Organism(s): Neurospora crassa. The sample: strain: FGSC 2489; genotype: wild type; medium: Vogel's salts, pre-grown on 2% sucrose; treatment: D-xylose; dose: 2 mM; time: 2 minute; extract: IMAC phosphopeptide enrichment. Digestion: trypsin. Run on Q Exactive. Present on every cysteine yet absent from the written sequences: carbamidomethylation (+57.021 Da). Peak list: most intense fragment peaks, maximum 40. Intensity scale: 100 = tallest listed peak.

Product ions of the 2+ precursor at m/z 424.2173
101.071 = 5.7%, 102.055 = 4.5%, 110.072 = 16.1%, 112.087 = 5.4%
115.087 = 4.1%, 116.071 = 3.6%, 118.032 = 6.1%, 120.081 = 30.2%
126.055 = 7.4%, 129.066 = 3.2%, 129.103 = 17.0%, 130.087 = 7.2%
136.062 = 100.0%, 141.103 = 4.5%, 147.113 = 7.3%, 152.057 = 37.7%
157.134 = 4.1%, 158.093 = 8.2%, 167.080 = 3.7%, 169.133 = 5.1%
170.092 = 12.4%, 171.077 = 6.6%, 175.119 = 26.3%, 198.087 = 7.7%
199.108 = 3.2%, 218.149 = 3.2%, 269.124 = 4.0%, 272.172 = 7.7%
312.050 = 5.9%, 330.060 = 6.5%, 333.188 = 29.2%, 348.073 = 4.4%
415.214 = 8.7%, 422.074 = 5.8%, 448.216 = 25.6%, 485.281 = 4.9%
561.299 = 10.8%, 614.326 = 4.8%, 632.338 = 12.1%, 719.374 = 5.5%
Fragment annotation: 175.119 y1 +R, 632.338 y5, 719.374 y6 +S, 158.093 y1-NH3, 485.281 y4-H2O, 614.326 y5-H2O, 198.087 b2-H2O, 101.071 a1, 415.214 prec-H2O^2, 102.055 immonium E, 112.087 immonium R-NH3
Potential peptides:
1. QSEEKAR | high, 95%
Mods: none
Monoisotopic mass: 846.4195 Da
Precursor error: +0.6 ppm
Matched intensity: 20%
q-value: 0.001
Protein's organism: Neurospora crassa
Stretches of unproven order: E3-A6